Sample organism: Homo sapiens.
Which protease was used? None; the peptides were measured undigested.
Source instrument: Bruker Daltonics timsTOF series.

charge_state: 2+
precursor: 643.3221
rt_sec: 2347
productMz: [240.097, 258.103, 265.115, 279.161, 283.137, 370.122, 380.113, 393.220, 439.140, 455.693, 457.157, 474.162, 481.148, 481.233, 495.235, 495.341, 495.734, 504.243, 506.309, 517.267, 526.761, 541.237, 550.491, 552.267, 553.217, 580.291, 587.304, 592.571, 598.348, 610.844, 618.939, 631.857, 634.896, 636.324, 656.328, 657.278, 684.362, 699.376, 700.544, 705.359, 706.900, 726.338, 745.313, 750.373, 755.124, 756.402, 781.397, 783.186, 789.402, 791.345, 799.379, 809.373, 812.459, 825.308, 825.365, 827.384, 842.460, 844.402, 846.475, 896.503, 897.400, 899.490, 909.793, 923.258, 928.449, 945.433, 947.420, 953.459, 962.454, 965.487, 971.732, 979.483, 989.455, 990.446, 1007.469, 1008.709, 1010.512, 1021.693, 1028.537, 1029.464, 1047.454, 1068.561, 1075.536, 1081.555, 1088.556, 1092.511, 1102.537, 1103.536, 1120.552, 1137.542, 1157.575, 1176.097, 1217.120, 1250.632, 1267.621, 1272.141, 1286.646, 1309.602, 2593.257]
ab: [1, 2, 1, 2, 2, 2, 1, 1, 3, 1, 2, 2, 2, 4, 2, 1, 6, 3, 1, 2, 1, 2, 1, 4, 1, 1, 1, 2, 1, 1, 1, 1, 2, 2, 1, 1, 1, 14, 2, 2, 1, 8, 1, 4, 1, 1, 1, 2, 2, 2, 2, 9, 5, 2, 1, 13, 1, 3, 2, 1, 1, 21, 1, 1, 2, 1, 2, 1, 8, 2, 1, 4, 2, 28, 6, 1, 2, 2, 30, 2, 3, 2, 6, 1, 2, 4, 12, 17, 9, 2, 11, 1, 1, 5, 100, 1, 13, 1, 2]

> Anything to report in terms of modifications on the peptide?
No, there is none to report.

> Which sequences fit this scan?
QEESLRTYLF - very high

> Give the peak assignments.
y8 = 1028.54, b8-NH3 = 990.45, y7 = 899.49, b9-NH3 = 1103.54, y5 = 699.38, b7-NH3 = 827.38, b9-H2O = 1102.54, y9 = 1157.58, b9 = 1120.55, b6-NH3 = 726.34, b8 = 1007.47, y6 = 812.46, a8 = 979.48, b9-NH3(2+) = 552.27, b7 = 844.40, b8(2+) = 504.24, y8-H2O = 1010.51, b2 = 258.10, b8-H2O(2+) = 495.24, b3-NH3 = 370.12, b4-NH3 = 457.16, b8-H2O = 989.46, b2-H2O = 240.10, internal TY = 265.12